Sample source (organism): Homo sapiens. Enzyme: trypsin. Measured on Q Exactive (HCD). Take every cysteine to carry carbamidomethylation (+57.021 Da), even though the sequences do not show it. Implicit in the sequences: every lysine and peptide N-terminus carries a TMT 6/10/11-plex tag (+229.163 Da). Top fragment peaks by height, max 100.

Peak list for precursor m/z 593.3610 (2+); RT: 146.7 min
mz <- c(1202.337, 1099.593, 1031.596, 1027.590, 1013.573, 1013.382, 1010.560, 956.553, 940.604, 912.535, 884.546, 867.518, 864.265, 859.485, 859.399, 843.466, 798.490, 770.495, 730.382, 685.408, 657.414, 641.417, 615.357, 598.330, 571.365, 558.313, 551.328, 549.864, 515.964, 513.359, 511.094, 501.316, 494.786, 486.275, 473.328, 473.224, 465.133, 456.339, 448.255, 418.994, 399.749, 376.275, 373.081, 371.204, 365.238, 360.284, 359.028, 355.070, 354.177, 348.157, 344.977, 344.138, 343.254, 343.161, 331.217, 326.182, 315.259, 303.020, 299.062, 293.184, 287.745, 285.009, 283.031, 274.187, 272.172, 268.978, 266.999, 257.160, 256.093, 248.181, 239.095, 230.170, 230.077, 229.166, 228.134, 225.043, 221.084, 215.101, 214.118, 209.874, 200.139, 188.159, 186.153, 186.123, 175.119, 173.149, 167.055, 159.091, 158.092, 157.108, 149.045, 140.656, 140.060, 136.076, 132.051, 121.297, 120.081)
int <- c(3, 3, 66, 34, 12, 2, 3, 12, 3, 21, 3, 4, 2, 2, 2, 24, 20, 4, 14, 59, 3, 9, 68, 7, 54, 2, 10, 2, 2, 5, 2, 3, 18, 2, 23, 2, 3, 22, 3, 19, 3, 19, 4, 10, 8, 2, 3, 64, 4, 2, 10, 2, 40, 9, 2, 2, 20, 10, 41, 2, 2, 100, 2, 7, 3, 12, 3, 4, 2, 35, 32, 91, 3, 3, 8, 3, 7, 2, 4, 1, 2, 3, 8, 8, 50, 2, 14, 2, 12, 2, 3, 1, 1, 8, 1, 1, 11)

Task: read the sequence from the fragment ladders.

The precursor sits at m/z 593.3610 with charge 2+, so the neutral mass is 1184.707 Da.

y ions, from the C-terminus, starting at water plus a proton (19.018):
y1 175.119: +156.101 = R
y2 274.187: +99.068 = V
y4 501.316: +227.129 = a gap (could be A + R, or L/I + N, or Q + V, in either order)
y5 615.357: +114.041 = N
y6 730.382: +115.025 = D
y7 843.466: +113.084 = L/I
Final y -> MH+: 342.25 = L/I with the terminal +229.16

We read the b series from the N-terminus, starting from a proton (1.007):
b1 343.254: +342.247 = L/I with the terminal +229.16
b2 456.339: +113.085 = L/I
b3 571.365: +115.026 = D
b4 685.408: +114.043 = N
b5 798.490: +113.082 = L/I
b6 912.535: +114.045 = N
Last b -> MH+ - H2O (whole peptide): 255.17 = a gap (could be R + V, in either order)

Calculated mass 1184.708 Da; matched peptide LLDNLNVR. These steps cannot tell L from I.

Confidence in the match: 99%
Peak annotations: {"157.108": "y1-H2O", "158.092": "y1-NH3", "175.119": "y1", "230.170": "whole tag", "257.160": "y2-NH3", "274.187": "y2", "315.259": "a1", "343.161": "int LDN", "343.254": "b1", "371.204": "y3-NH3", "456.339": "b2", "501.316": "y4", "571.365": "b3", "598.330": "y5-NH3", "615.357": "y5", "657.414": "a4", "685.408": "b4", "730.382": "y6", "770.495": "a5", "798.490": "b5", "843.466": "y7", "912.535": "b6"}